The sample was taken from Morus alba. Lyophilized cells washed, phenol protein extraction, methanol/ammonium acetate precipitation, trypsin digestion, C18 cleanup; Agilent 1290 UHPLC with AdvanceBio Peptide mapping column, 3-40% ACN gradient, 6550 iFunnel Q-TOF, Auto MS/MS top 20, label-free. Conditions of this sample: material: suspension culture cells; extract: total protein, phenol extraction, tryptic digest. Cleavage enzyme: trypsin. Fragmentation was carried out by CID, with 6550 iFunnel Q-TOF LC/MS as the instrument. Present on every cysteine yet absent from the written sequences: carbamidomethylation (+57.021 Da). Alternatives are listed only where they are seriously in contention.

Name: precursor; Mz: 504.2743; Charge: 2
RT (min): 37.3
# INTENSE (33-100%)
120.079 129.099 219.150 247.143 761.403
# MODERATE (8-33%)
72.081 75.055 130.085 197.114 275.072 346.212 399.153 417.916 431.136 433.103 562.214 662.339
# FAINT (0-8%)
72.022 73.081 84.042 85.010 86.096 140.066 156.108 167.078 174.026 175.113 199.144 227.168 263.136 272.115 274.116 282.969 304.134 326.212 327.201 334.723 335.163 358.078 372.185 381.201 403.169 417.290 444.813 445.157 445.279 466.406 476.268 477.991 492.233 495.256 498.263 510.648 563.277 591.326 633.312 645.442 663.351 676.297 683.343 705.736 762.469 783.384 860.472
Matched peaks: {"y(4)+": 492.233, "y(5)+ +A": 563.277, "y(6)+ +V": 662.339, "y(7)+ +V": 761.403, "y(7)++": 381.201, "y(8)+ +V": 860.472, "b(2)+ +FV": 247.143, "b(3)+ +V": 346.212, "b(4)+ +V": 445.279, "y(1)-NH3+": 130.085, "a(2)+": 219.150, "VV internal": 199.144, "Imm-V": 72.081, "Imm-F": 120.079}
Candidates:
  FVVVADETK (99%)
Modifications: none; Elemental formula: C46H74N10O15; Mass error: +0.5 ppm; Cleavages seen: 5 of 8; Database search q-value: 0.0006; Precursor neutral mass: 1006.534 Da; Order taken from the database: D6-K9